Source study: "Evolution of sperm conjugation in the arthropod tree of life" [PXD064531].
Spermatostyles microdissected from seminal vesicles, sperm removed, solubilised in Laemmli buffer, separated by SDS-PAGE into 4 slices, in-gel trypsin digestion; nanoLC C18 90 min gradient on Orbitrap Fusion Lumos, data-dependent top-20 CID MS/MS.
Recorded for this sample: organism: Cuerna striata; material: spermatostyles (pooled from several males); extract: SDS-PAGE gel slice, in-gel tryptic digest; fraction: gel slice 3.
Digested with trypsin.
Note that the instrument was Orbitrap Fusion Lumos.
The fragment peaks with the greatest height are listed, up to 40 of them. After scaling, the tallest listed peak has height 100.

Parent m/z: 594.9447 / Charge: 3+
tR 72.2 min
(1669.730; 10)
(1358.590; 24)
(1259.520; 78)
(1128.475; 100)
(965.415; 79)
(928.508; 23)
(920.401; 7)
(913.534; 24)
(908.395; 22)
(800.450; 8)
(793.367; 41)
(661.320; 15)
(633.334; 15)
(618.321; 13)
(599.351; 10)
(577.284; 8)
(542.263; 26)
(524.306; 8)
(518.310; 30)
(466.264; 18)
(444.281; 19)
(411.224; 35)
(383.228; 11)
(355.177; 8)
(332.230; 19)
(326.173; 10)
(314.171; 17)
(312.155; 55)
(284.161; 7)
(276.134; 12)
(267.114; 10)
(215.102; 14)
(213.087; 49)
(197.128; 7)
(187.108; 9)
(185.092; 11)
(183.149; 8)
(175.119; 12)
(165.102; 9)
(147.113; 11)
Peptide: IPDVVMYGDC(cam)DWK(cam)K (prob. 80%) or IPDVVMYGDC(cam)DWKK(cam) (prob. 10%)
Marked peaks (first sequence):
1128.475: y8
965.415: y7
1259.520: y9
312.155: internal PDV
213.087: internal PD
793.367: y5
411.224: internal PDVV
518.310: y3
542.263: internal PDVVM
1358.590: y10
908.395: y6
332.230: y2
314.171: internal DVV
633.334: y4
215.102: internal DV
147.113: y1
185.092: internal PD-CO
1669.730: y13
326.173: b3
187.108: internal DV-CO
183.149: a2
524.306: b5